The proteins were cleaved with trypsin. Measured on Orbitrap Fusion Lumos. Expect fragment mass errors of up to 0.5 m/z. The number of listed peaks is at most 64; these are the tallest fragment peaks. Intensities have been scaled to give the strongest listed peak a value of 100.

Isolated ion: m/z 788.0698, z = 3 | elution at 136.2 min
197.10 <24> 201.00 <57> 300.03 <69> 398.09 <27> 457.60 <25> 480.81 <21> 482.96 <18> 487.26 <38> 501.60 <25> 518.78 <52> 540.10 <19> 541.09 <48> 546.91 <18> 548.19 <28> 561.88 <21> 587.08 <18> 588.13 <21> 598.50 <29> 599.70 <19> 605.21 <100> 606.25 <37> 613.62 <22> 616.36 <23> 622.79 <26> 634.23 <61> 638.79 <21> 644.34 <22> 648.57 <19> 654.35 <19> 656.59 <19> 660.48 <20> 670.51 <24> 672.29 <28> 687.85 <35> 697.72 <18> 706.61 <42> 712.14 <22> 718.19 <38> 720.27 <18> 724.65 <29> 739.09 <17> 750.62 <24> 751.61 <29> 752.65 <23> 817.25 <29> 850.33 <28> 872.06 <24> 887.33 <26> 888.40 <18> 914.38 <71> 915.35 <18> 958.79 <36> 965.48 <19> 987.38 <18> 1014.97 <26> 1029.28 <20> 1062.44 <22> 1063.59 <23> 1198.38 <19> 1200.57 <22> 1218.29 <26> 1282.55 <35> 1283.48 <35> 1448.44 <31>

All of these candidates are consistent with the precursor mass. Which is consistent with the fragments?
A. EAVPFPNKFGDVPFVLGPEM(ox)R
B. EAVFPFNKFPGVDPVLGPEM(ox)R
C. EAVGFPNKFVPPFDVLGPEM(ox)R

B fits best. Matches (b and y ions) = 8 for A, 14 for B and 8 for C.

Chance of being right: 0.99
Peak identities:
mz,ion
548.19,y4
605.21,y5 +G
718.19,y6 +L
817.25,y7 +V
914.38,y8 +P
1029.28,y9 +D
1282.55,y12 +PGV
958.79,y17++
201.00,b2 +EA
300.03,b3 +V
541.09,b9++
724.65,b13++
587.08,y5-H2O
588.13,y5-NH3
1062.44,b9-H2O
606.25,y5 isotope
1283.48,y12 isotope